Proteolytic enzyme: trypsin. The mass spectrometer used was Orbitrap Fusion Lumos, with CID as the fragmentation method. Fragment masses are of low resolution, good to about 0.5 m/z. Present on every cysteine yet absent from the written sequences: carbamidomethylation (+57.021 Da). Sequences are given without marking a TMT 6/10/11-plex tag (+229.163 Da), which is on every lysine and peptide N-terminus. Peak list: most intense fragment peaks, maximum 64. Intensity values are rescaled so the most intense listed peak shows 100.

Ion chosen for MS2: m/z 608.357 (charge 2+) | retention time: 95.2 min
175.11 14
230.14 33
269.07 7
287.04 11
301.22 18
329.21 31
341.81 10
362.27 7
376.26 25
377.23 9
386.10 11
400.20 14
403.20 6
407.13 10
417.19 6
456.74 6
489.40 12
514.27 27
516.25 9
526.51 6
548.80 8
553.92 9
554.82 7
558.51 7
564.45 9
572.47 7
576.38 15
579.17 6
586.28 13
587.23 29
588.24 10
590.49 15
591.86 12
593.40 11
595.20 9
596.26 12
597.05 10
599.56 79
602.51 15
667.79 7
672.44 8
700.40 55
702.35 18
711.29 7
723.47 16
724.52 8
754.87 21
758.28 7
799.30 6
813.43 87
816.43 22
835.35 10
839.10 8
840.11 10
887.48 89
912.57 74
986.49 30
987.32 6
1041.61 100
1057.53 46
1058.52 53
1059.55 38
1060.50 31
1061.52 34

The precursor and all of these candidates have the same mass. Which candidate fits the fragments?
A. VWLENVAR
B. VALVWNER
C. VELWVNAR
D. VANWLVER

Pick D, VANWLVER.

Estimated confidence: secure, 99%
Ion assignments:
175.11,y1
403.20,y3
516.25,y4
702.35,y5
816.43,y6
887.48,y7
329.21,b1
400.20,b2
514.27,b3
700.40,b4
813.43,b5
912.57,b6
1041.61,b7
287.04,y2-NH3
386.10,y3-NH3
301.22,a1
672.44,a4
599.56,p-H2O²⁺